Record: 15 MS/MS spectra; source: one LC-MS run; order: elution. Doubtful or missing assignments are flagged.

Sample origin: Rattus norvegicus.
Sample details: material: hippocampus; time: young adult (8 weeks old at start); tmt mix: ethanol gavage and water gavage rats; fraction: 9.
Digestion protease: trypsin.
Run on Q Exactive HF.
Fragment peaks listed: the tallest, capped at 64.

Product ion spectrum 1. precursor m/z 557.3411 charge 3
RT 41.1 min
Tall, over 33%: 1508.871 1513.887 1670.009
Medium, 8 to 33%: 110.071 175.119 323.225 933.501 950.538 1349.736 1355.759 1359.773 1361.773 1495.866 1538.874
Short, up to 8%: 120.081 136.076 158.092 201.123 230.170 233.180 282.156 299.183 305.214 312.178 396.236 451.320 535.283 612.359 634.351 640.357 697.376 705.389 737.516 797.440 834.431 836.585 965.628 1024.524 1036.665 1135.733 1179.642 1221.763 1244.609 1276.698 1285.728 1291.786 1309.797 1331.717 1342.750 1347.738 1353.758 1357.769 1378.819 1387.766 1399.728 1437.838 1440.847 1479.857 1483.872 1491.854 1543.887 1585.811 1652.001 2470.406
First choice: (tmtpro)-K(tmtpro)VEAVSSSVR
Reliability: strong
Modified residues: a TMTpro tag on the N-terminus and a TMTpro tag on K1; Protein: Deubiquitinating protein VCPIP1 (Vcpip1, Q8CF97); Position in protein: 1139-1148; Neutral mass: 1669.001 Da
Peak identities: 158.092 is y1-NH3+, 175.119 is y1+, 305.214 is cleaved tag, 535.283 is y5+, 634.351 is y6+, 705.389 is y7+, 737.516 is b1+, 834.431 is y8+, 836.585 is b2+, 933.501 is y9+, 965.628 is b3+, 1036.665 is b4+, 1135.733 is b5+, 1291.786 is b7-H2O+, 1309.797 is b7+, 1378.819 is b8-H2O+, 1670.009 is precursor+

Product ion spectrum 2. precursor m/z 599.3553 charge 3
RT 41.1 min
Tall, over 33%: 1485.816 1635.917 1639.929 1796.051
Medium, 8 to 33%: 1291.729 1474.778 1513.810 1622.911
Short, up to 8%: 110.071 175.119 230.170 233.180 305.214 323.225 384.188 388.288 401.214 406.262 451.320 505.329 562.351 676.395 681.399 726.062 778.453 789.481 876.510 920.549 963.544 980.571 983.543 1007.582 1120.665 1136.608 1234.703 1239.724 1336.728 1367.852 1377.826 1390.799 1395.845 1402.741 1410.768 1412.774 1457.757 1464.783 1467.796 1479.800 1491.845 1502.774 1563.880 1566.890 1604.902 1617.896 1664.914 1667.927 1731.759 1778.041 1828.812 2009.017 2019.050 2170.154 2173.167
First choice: (tmtpro)-TVGNLSSK(tmtpro)PER
Reliability: strong
Modified residues: a TMTpro tag on the N-terminus and a TMTpro tag on K8; Protein: Phosphatidylinositol 4-phosphate 5-kinase type-1 gamma (Pip5k1c, Q5I6B8); Position in protein: 90-100; Neutral mass: 1795.044 Da; Termini: one end was not made by the enzyme
Peak identities: 175.119 is y1+, 305.214 is cleaved tag, 384.188 is y3-NH3+, 401.214 is y3+, 406.262 is b1+, 505.329 is b2+, 562.351 is b3+, 676.395 is b4+, 789.481 is b5+, 876.510 is b6+, 920.549 is y5+, 963.544 is b7+, 1007.582 is y6+, 1120.665 is y7+, 1234.703 is y8+, 1291.729 is y9+, 1367.852 is a8+, 1377.826 is b8-H2O+, 1390.799 is y10+, 1395.845 is b8+, 1604.902 is b10-NH3+, 1796.051 is precursor+

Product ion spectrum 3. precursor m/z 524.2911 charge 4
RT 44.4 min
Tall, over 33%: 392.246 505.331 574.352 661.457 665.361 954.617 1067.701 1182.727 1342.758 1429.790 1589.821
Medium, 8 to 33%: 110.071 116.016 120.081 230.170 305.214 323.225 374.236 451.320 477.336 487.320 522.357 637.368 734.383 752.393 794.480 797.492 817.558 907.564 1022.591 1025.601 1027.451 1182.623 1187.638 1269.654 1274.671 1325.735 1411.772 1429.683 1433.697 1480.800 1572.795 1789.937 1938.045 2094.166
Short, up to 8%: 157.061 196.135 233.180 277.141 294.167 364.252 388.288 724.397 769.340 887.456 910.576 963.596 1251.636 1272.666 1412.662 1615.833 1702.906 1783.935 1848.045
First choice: (tmtpro)-SLC(cam)SC(cam)DIHRPLK(tmtpro)
Reliability: very strong
Modified residues: a TMTpro tag on the N-terminus, carbamidomethylation on C3, carbamidomethylation on C5 and a TMTpro tag on K12; Protein: Copine-6 (Cpne6, A6KH05); Position in protein: 213-224; Neutral mass: 2093.135 Da; Termini: one end was not made by the enzyme
Peak identities: 110.071 is immonium H, 294.167 is internal HR, 305.214 is cleaved tag, 364.252 is a1+, 392.246 is b1+, 451.320 is y1+, 477.336 is a2+, 487.320 is b2-H2O+, 505.331 is b2+, 637.368 is a3+, 661.457 is y3+, 665.361 is b3+, 724.397 is a4+, 734.383 is b4-H2O+, 752.393 is b4+, 817.558 is y4+, 954.617 is y5+, 1027.451 is b6+, 1067.701 is y6+, 1182.727 is y7+, 1325.735 is y8-NH3+, 1342.758 is y8+, 1411.772 is y9-H2O+, 1429.790 is y9+, 1433.697 is b9+, 1572.795 is y10-NH3+, 1589.821 is y10+, 1702.906 is y11+

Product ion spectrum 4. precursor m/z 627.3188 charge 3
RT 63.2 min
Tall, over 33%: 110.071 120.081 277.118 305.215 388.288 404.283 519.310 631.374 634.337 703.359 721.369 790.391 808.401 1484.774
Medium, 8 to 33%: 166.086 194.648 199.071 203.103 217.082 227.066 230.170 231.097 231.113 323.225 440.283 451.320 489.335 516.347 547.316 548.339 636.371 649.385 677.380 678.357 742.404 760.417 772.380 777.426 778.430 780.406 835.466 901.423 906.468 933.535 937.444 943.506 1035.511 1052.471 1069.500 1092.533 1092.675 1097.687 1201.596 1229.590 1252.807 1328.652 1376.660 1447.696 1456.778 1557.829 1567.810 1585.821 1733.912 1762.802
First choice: (tmtpro)-VDDSSEDK(tmtpro)TEF
Reliability: very strong
Modified residues: a TMTpro tag on the N-terminus and a TMTpro tag on K8; Protein: Alanine--tRNA ligase, cytoplasmic (Aars1, P50475); Position in protein: 551-561; Neutral mass: 1878.935 Da; Termini: one end was not made by the enzyme
Peak identities: 120.081 is immonium F, 166.086 is y1+, 199.071 is internal SE-H2O, 203.103 is internal TE-CO, 217.082 is internal SE, 231.097 is internal TE, 277.118 is y2-H2O+, 305.215 is cleaved tag, 404.283 is b1+, 519.310 is b2+, 548.339 is internal DK(tmtpro), 631.374 is internal DK(tmtpro)T-H2O, 634.337 is b3+, 649.385 is internal DK(tmtpro)T, 677.380 is internal EDK(tmtpro), 703.359 is b4-H2O+, 721.369 is b4+, 778.430 is internal EDK(tmtpro)T, 780.406 is a5+, 790.391 is b5-H2O+, 808.401 is b5+, 937.444 is b6+, 943.506 is y5+, 1052.471 is b7+, 1229.590 is y8-NH3+, 1456.778 is a8+, 1484.774 is b8+, 1557.829 is a9+, 1567.810 is b9-H2O+, 1585.821 is b9+

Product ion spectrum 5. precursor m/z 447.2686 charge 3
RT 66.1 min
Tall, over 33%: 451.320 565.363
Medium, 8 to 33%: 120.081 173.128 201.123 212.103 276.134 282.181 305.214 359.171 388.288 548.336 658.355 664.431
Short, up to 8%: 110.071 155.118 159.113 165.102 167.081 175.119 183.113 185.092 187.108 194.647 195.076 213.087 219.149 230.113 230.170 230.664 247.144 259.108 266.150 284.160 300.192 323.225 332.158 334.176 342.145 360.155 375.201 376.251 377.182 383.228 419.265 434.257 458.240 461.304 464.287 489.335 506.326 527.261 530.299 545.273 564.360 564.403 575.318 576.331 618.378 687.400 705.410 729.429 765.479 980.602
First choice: LSVFQTVNK(tmtpro)
Reliability: very strong
Modified residues: a TMTpro tag on K9; Protein: Monocarboxylate transporter 1 (Slc16a1, P53987); Position in protein: 236-244; Neutral mass: 1338.784 Da
Peak identities: 120.081 is immonium F, 159.113 is internal SV-CO, 173.128 is a2+, 183.113 is b2-H2O+, 187.108 is internal SV, 201.123 is b2+, 212.103 is internal QT-H2O, 219.149 is internal VF-CO, 230.113 is internal QT, 247.144 is internal VF, 276.134 is internal FQ, 282.181 is b3-H2O+, 300.192 is b3+, 305.214 is cleaved tag, 334.176 is internal SVF, 359.171 is internal FQT-H2O, 375.201 is internal VFQ, 377.182 is internal FQT, 451.320 is y1+, 548.336 is y2-NH3+, 565.363 is y2+, 575.318 is b5+, 658.355 is b6-H2O+, 664.431 is y3+, 765.479 is y4+

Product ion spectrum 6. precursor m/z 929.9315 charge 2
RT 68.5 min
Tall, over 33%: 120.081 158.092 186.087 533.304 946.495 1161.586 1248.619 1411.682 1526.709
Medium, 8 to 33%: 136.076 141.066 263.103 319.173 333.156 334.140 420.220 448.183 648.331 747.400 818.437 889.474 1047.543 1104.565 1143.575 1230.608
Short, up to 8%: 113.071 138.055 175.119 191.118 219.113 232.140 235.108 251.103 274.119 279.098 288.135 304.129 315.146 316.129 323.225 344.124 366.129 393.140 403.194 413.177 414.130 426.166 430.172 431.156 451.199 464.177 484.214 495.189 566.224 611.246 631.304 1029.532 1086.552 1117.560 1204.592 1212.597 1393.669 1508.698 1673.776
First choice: NAFDYSGGTGAAVDLTSGR
Reliability: very strong
Modified residues: none; Protein: Protein piccolo (Pclo, Q9JKS6); Position in protein: 2956-2974; Neutral mass: 1857.848 Da
Peak identities: 120.081 is immonium F, 136.076 is immonium Y, 158.092 is a2+, 175.119 is y1+, 186.087 is b2+, 191.118 is internal AF-CO, 219.113 is internal AF, 232.140 is y2+, 235.108 is internal FD-CO, 251.103 is internal YS, 263.103 is internal FD, 279.098 is internal DY, 315.146 is b3-H2O+, 316.129 is b3-NH3+, 319.173 is y3+, 333.156 is b3+, 334.140 is internal AFD, 366.129 is internal DYS, 403.194 is y4-NH3+, 420.220 is y4+, 426.166 is internal FDY, 430.172 is b4-H2O+, 431.156 is b4-NH3+, 448.183 is b4+, 533.304 is y5+, 611.246 is b5+, 631.304 is y6-NH3+, 648.331 is y6+, 747.400 is y7+, 818.437 is y8+, 889.474 is y9+, 946.495 is y10+, 1029.532 is y11-H2O+, 1047.543 is y11+, 1086.552 is y12-H2O+, 1104.565 is y12+, 1143.575 is y13-H2O+, 1161.586 is y13+, 1230.608 is y14-H2O+, 1248.619 is y14+, 1393.669 is y15-H2O+, 1411.682 is y15+, 1508.698 is y16-H2O+, 1526.709 is y16+, 1673.776 is y17+

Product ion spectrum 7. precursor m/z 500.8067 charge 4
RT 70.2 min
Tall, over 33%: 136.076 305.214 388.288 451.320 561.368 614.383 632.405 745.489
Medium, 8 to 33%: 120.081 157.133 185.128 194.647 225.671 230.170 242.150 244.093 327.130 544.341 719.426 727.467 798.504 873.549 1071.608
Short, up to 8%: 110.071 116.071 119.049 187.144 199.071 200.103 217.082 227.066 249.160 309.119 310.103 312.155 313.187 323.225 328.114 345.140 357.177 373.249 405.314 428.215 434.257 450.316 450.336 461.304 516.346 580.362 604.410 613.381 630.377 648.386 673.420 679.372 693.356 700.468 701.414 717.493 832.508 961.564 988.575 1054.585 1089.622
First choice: K(tmtpro)QALQDTLALYK(tmtpro)
Reliability: very strong
Modified residues: a TMTpro tag on K1 and a TMTpro tag on K12; Protein: Spectrin beta chain (Sptbn1, A6JQC5); Position in protein: 842-853; Neutral mass: 1999.198 Da
Peak identities: 136.076 is immonium Y, 157.133 is internal AL-CO, 185.128 is internal AL, 199.071 is internal DT-H2O, 200.103 is internal QA, 217.082 is internal DT, 242.150 is internal LQ, 244.093 is internal QD, 305.214 is cleaved tag, 313.187 is internal QAL, 327.130 is internal QDT-H2O, 345.140 is internal QDT, 357.177 is internal LQD, 373.249 is b4++, 405.314 is a1+, 428.215 is internal ALQD, 451.320 is y1+, 544.341 is b2-NH3+, 561.368 is b2+, 604.410 is a3+, 614.383 is y2+, 632.405 is b3+, 717.493 is a4+, 727.467 is y3+, 745.489 is b4+, 798.504 is y4+, 873.549 is b5+, 988.575 is b6+, 1071.608 is b7-H2O+, 1089.622 is b7+

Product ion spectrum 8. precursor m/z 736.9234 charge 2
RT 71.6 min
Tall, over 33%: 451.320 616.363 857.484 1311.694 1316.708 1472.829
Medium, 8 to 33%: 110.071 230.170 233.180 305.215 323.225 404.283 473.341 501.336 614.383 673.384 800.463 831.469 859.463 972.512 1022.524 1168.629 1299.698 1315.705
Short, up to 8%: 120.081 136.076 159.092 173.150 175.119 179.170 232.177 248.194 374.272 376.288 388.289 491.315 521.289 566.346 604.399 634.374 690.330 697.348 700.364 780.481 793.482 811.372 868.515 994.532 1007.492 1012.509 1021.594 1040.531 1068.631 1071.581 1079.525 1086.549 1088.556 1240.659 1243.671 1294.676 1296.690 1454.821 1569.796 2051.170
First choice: (tmtpro)-PVDGWYK(tmtpro)
Reliability: very strong
Modified residues: a TMTpro tag on the N-terminus and a TMTpro tag on K7; Protein: Protein kinase C gamma type (Prkcg, P63319); Position in protein: 270-276; Neutral mass: 1471.832 Da; Termini: one end was not made by the enzyme
Peak identities: 136.076 is immonium Y, 159.092 is immonium W, 305.215 is cleaved tag, 374.272 is a1+, 451.320 is y1+, 473.341 is a2+, 501.336 is b2+, 614.383 is y2+, 616.363 is b3+, 673.384 is b4+, 800.463 is y3+, 831.469 is a5+, 857.484 is y4+, 859.463 is b5+, 972.512 is y5+, 994.532 is a6+, 1022.524 is b6+, 1071.581 is y6+

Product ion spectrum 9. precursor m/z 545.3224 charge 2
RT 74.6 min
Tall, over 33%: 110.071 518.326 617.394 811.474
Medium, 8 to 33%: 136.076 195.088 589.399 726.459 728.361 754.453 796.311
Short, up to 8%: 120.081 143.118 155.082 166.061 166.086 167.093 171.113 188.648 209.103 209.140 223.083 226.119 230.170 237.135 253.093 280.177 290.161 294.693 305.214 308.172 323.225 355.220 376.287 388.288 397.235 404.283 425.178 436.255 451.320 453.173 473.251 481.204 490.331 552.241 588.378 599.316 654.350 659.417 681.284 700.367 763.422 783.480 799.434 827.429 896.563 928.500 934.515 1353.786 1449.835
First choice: (tmtpro)-VNVHGIF
Reliability: strong
Modified residues: a TMTpro tag on the N-terminus; Protein: Heat shock 70 kDa protein 4 (Hspa4, O88600); Position in protein: 484-490; Neutral mass: 1088.630 Da; Termini: one end was not made by the enzyme
Peak identities: 110.071 is immonium H, 120.081 is immonium F, 143.118 is internal GI-CO, 166.086 is y1+, 167.093 is internal HG-CO, 171.113 is internal GI, 195.088 is internal HG, 209.140 is internal VH-CO, 237.135 is internal VH, 305.214 is cleaved tag, 308.172 is internal HGI, 376.287 is a1+, 397.235 is b5-H2O++, 404.283 is b1+, 473.251 is y4+, 490.331 is a2+, 518.326 is b2+, 589.399 is a3+, 617.394 is b3+, 726.459 is a4+, 754.453 is b4+, 783.480 is a5+, 811.474 is b5+

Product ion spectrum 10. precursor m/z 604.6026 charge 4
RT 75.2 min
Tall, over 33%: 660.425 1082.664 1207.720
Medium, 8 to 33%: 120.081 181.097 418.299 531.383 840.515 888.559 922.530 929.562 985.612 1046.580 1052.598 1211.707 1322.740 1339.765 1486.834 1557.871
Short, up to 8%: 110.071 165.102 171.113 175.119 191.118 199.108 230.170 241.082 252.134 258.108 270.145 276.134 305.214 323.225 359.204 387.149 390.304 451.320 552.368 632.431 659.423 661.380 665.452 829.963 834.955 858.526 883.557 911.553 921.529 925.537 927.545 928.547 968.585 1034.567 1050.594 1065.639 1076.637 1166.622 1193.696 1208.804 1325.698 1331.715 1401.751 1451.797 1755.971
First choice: (tmtpro)-ILEPTAFQEPPPK(tmtpro)PSR
Reliability: very strong
Modified residues: a TMTpro tag on the N-terminus and a TMTpro tag on K13; Protein: Protein-tyrosine kinase 2-beta (Ptk2b, P70600); Position in protein: 704-719; Neutral mass: 2414.381 Da
Peak identities: 120.081 is immonium F, 171.113 is internal PT-CO, 175.119 is y1+, 181.097 is internal PT-H2O, 199.108 is internal PT, 252.134 is internal PTA-H2O, 258.108 is internal QE, 270.145 is internal PTA, 276.134 is internal FQ, 305.214 is cleaved tag, 359.204 is y3+, 390.304 is a1+, 418.299 is b1+, 531.383 is b2+, 632.431 is a3+, 660.425 is b3+, 661.380 is y9-H2O++, 829.963 is y12++, 840.515 is b5-H2O+, 858.526 is b5+, 888.559 is y5+, 911.553 is b6-H2O+, 929.562 is b6+, 968.585 is y6-NH3+, 985.612 is y6+, 1065.639 is y7-NH3+, 1076.637 is b7+, 1082.664 is y7+, 1193.696 is y8-H2O+, 1211.707 is y8+, 1322.740 is y9-NH3+, 1339.765 is y9+, 1486.834 is y10+, 1557.871 is y11+, 1755.971 is y13+

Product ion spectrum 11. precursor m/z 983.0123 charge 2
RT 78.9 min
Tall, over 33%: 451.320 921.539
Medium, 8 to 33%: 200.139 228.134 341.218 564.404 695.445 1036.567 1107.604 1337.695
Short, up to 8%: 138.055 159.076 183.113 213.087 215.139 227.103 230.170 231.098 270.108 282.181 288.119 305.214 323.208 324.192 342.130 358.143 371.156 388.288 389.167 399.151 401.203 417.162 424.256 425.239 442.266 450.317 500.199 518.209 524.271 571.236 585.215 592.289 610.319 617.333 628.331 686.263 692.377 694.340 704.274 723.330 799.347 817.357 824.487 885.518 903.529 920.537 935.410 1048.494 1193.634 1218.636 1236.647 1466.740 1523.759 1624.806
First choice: NLLTGETEADPEMIK(tmtpro)
Reliability: very strong
Modified residues: a TMTpro tag on K15; Protein: CLPTM1 regulator of GABA type A receptor forward trafficking (Clptm1, A0ABK0M049); Position in protein: 230-244; Neutral mass: 1964.010 Da
Peak identities: 159.076 is internal TG, 200.139 is a2+, 213.087 is internal DP, 215.139 is internal LT, 227.103 is internal PE, 228.134 is b2+, 231.098 is internal ET, 270.108 is internal TGE-H2O, 288.119 is internal TGE, 305.214 is cleaved tag, 323.208 is b3-H2O+, 324.192 is b3-NH3+, 341.218 is b3+, 342.130 is internal DPE, 358.143 is internal PEM, 389.167 is internal TGET, 401.203 is internal LTGE, 417.162 is internal GETE, 424.256 is b4-H2O+, 425.239 is b4-NH3+, 442.266 is b4+, 451.320 is y1+, 564.404 is y2+, 610.319 is b6-H2O+, 628.331 is b6+, 695.445 is y3+, 824.487 is y4+, 903.529 is y5-H2O+, 921.539 is y5+, 1036.567 is y6+, 1107.604 is y7+, 1218.636 is y8-H2O+, 1236.647 is y8+, 1337.695 is y9+, 1466.740 is y10+, 1523.759 is y11+, 1624.806 is y12+

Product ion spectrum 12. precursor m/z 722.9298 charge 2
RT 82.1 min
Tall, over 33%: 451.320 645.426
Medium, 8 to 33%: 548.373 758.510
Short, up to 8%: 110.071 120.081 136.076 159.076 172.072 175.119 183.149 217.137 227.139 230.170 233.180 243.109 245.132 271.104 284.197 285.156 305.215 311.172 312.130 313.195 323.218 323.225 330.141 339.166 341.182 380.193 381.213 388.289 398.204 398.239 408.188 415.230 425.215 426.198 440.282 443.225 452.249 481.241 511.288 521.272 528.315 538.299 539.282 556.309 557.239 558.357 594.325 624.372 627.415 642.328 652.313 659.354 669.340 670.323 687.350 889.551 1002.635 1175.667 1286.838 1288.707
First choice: SANGLLMLPPK(tmtpro)
Reliability: very strong
Modified residues: a TMTpro tag on K11; Protein: Gephyrin (Gphn, Q03555); Position in protein: 737-747; Neutral mass: 1443.845 Da
Peak identities: 159.076 is b2+, 172.072 is internal NG, 217.137 is internal LM-CO, 243.109 is internal ANG, 245.132 is internal LM, 284.197 is internal GLL, 285.156 is internal NGL, 305.215 is cleaved tag, 312.130 is b4-H2O+, 330.141 is b4+, 398.239 is internal NGLL, 415.230 is a5+, 425.215 is b5-H2O+, 426.198 is b5-NH3+, 443.225 is b5+, 451.320 is y1+, 528.315 is a6+, 538.299 is b6-H2O+, 539.282 is b6-NH3+, 548.373 is y2+, 556.309 is b6+, 558.357 is y7++, 627.415 is y3-H2O+, 645.426 is y3+, 659.354 is a7+, 669.340 is b7-H2O+, 670.323 is b7-NH3+, 687.350 is b7+, 758.510 is y4+, 889.551 is y5+, 1002.635 is y6+

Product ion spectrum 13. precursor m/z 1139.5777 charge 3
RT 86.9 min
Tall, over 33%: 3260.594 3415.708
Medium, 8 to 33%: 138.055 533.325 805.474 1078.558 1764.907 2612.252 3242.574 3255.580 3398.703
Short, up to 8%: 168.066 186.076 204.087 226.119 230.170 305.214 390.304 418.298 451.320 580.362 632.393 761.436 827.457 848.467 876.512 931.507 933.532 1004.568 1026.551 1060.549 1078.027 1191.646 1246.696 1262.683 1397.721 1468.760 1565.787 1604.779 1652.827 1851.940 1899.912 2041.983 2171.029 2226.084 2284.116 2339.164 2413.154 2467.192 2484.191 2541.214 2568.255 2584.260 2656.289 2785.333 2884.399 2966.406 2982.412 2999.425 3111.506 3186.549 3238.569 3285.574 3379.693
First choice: no peptide assigned
Neutral mass: 3415.711 Da

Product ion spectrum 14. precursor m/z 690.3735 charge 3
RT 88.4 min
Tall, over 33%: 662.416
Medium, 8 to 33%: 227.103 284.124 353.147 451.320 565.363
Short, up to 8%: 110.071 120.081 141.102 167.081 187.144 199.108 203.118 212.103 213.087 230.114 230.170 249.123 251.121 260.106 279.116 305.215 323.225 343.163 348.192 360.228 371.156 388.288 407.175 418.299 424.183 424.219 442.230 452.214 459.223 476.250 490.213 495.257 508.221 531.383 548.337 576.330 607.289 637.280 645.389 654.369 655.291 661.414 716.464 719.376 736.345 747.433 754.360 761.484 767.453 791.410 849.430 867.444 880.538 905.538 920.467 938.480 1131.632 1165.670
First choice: FMQTFVLAPEGSVPNK(tmtpro)
Reliability: very strong
Modified residues: a TMTpro tag on K16; Protein: G3BP stress granule assembly factor 2 (G3bp2, A0ABK0L449); Position in protein: 125-140; Neutral mass: 2068.099 Da
Peak identities: 120.081 is immonium F, 199.108 is internal PE-CO, 212.103 is internal PN, 227.103 is internal PE, 230.114 is internal QT, 249.123 is internal TF, 251.121 is a2+, 260.106 is internal MQ, 279.116 is b2+, 284.124 is internal PEG, 305.215 is cleaved tag, 348.192 is internal TFV, 360.228 is internal FVL, 371.156 is internal PEGS, 407.175 is b3+, 451.320 is y1+, 476.250 is internal QTFV, 490.213 is b4-H2O+, 508.221 is b4+, 548.337 is y2-NH3+, 565.363 is y2+, 637.280 is b5-H2O+, 645.389 is y3-NH3+, 655.291 is b5+, 662.416 is y3+, 736.345 is b6-H2O+, 754.360 is b6+, 761.484 is y4+, 849.430 is b7-H2O+, 867.444 is b7+, 905.538 is y6+, 920.467 is b8-H2O+, 938.480 is b8+, 1131.632 is y8+

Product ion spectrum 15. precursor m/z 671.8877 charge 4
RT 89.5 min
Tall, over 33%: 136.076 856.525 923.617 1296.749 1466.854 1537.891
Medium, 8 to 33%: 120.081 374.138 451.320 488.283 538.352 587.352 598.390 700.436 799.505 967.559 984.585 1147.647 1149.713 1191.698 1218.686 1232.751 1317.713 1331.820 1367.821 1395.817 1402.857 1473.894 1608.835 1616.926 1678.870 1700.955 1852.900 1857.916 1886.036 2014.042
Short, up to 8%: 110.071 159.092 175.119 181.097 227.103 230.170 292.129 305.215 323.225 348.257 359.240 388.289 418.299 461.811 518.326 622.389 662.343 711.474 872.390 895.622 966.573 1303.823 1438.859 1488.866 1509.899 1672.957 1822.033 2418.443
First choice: (tmtpro)-SVK(tmtpro)PEM(ox)VAAYQGVLVELAR
Reliability: strong
Modified residues: a TMTpro tag on the N-terminus, a TMTpro tag on K3 and oxidation on M6; Protein: Neurochondrin (Ncdn, O35095); Position in protein: 678-696; Neutral mass: 2683.522 Da; Termini: one end was not made by the enzyme
Peak identities: 136.076 is immonium Y, 175.119 is y1+, 227.103 is internal PE, 292.129 is internal YQ, 305.215 is cleaved tag, 359.240 is y3+, 374.138 is internal PEM(ox), 488.283 is y4+, 587.352 is y5+, 700.436 is y6+, 799.505 is y7+, 856.525 is y8+, 895.622 is a3+, 923.617 is b3+, 966.573 is y9-H2O+, 967.559 is y9-NH3+, 984.585 is y9+, 1147.647 is y10+, 1149.713 is b5+, 1218.686 is y11+, 1232.751 is b6-CH4SO+, 1296.749 is b6+, 1331.820 is b7-CH4SO+, 1367.821 is a7+, 1395.817 is b7+, 1402.857 is b8-CH4SO+, 1438.859 is a8+, 1466.854 is b8+, 1473.894 is b9-CH4SO+, 1509.899 is a9+, 1537.891 is b9+, 1672.957 is a10+, 1700.955 is b10+, 1822.033 is b12-CH4SO+, 1886.036 is b12+